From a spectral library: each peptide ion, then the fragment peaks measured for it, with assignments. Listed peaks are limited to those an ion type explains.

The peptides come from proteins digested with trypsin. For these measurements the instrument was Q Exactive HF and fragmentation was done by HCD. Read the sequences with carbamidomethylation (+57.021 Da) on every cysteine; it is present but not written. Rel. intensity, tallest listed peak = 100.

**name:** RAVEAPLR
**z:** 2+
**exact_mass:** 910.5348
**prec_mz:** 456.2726
102.055 6 [imm E]
112.087 19 [imm R-NH3]
141.102 9 [internal AP-CO]
143.117 10 [internal AV-CO]
157.108 14 [y1-H2O+]
158.092 22 [y1-NH3+]
169.097 11 [internal AP]
171.112 4 [internal AV]
175.118 100 [y1+]
183.149 7 [internal PL-CO]
200.151 3 [a2+]
211.118 8 [b2-NH3+]
211.143 7 [internal PL]
264.151 3 [b5++]
271.176 4 [y2-NH3+]
288.203 5 [y2+]
304.162 3 [b6-NH3++]
312.676 3 [b6++]
327.211 5 [b3+]
368.226 15 [y3-NH3+]
385.253 4 [y3+]
439.228 9 [b4-NH3+]
447.267 4 [parent-H2O++]
447.760 48 [parent-NH3++]
499.297 8 [a5+]
510.266 10 [b5-NH3+]
527.292 45 [b5+]
585.334 6 [y5+]
624.350 3 [b6+]
684.400 14 [y6+]
709.432 27 [a7+]
737.431 12 [b7+]
755.437 21 [y7+]
Conf.: confident

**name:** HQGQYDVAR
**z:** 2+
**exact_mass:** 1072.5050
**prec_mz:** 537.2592
101.071 6 [imm Q]
110.071 100 [imm H]
112.087 3 [imm R-NH3]
136.075 8 [imm Y]
143.117 6 [internal VA-CO]
158.091 6 [y1-NH3+]
171.112 2 [internal VA]
175.118 23 [y1+]
186.087 4 [internal QG]
229.130 3 [y2-NH3+]
246.156 4 [y2+]
248.113 4 [b2-H2O+]
249.097 14 [b2-NH3+]
266.124 14 [b2+]
292.127 2 [internal QY]
345.223 17 [y3+]
459.722 3 [y8-H2O++]
460.252 4 [y4+]
506.226 2 [internal QYDV]
623.317 4 [y5+]
729.295 2 [b6+]
751.367 2 [y6+]
808.391 30 [y7+]
918.441 3 [y8-H2O+]
919.424 8 [y8-NH3+]
936.450 15 [y8+]
Conf.: confident

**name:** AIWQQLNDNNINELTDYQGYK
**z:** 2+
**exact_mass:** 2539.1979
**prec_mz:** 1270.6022
101.071 9 [imm Q]
129.102 11 [y1-H2O+]
130.086 8 [y1-NH3+]
136.075 11 [imm Y]
147.112 18 [y1+]
157.133 10 [a2+]
159.091 100 [imm W]
185.128 9 [b2+]
242.149 6 [internal QL]
244.091 4 [internal NE]
257.123 17 [internal QQ]
287.148 4 [internal WQ-CO]
310.175 10 [y2+]
315.144 64 [internal WQ]
349.149 8 [internal YQG]
367.196 37 [y3+]
371.206 15 [b3+]
428.226 5 [internal IWQ]
443.202 21 [internal WQQ]
477.242 5 [y4-H2O+]
478.228 14 [y4-NH3+]
495.255 19 [y4+]
499.265 12 [b4+]
556.285 5 [internal IWQQ]
610.297 6 [b5-NH3+]
627.323 17 [b5+]
658.318 36 [y5+]
723.383 5 [b6-NH3+]
740.406 10 [b6+]
773.342 26 [y6+]
874.390 36 [y7+]
987.474 22 [y8+]
1116.522 13 [y9+]
1213.523 5 [y10-NH3+]
1230.557 30 [y10+]
1343.640 11 [y11+]
1457.689 7 [y12+]
1571.732 7 [y13+]
1686.768 6 [y14+]
1800.794 9 [y15+]
Conf.: confident

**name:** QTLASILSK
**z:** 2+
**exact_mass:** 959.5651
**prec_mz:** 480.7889
101.071 24 [a1+]
129.102 63 [y1-H2O+]
130.086 31 [y1-NH3+]
147.112 59 [y1+]
157.133 15 [internal LA-CO]
173.128 13 [internal SI-CO]
185.127 21 [internal LA]
187.144 9 [internal TL-CO]
197.127 11 [internal TL-H2O]
199.180 20 [internal IL-CO]
201.123 31 [internal SI]
202.117 11 [a2+]
212.102 32 [b2-H2O+]
213.086 10 [b2-NH3+]
215.139 7 [internal TL]
216.133 25 [y2-H2O+]
227.174 8 [internal IL]
230.113 12 [b2+]
234.144 100 [y2+]
254.149 26 [internal LAS-H2O]
272.158 18 [internal LAS]
314.205 7 [internal SIL]
325.185 11 [b3-H2O+]
326.169 14 [b3-NH3+]
347.227 47 [y3+]
396.223 14 [b4-H2O+]
460.312 12 [y4+]
471.782 35 [parent-H2O++]
483.253 18 [b5-H2O+]
547.342 45 [y5+]
596.338 12 [b6-H2O+]
618.380 51 [y6+]
709.421 10 [b7-H2O+]
731.462 23 [y7+]
Conf.: confident

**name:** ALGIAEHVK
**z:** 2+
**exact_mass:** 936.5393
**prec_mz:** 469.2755
102.055 23 [imm E]
110.071 33 [imm H]
129.102 35 [y1-H2O+]
130.086 16 [y1-NH3+]
147.112 21 [y1+]
157.133 100 [a2+]
185.128 32 [b2+]
242.149 19 [b3+]
246.180 7 [y2+]
383.239 13 [y3+]
583.318 23 [y5+]
696.403 6 [y6+]
753.422 42 [y7+]
Conf.: confident

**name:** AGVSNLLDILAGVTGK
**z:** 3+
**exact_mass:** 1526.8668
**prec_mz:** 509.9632
129.066 7 [b2+]
129.102 33 [y1-H2O+]
130.086 8 [y1-NH3+]
147.112 19 [y1+]
157.097 7 [internal GV]
157.133 10 [internal LA-CO]
183.112 8 [internal VT-H2O]
185.128 8 [internal LA]
186.123 10 [y2-H2O+]
199.180 13 [internal LL-CO]
200.139 9 [a3+]
201.123 23 [internal VT]
202.081 20 [internal SN]
204.134 40 [y2+]
227.175 6 [internal LL]
228.133 19 [b3+]
229.118 17 [internal LD]
242.149 7 [internal LAG]
258.145 5 [y6-NH3++]
287.170 10 [y3-H2O+]
297.154 8 [b4-H2O+]
305.181 78 [y3+]
315.165 21 [b4+]
329.180 8 [internal AGVT]
341.218 8 [internal NLL]
342.200 10 [internal LLD]
404.249 13 [y4+]
411.193 5 [b5-H2O+]
412.180 9 [b5-NH3+]
428.250 6 [y9-H2O++]
429.206 8 [b5+]
456.245 8 [internal NLLD]
461.270 66 [y5+]
514.298 11 [y6-H2O+]
524.284 5 [b6-H2O+]
525.265 23 [b6-NH3+]
532.307 100 [y6+]
542.291 25 [b6+]
638.350 7 [b7-NH3+]
645.391 48 [y7+]
752.398 5 [b8-H2O+]
753.377 7 [b8-NH3+]
758.472 7 [y8+]
770.402 30 [b8+]
866.458 5 [b9-NH3+]
873.500 23 [y9+]
883.487 10 [b9+]
986.581 5 [y10+]
Conf.: confident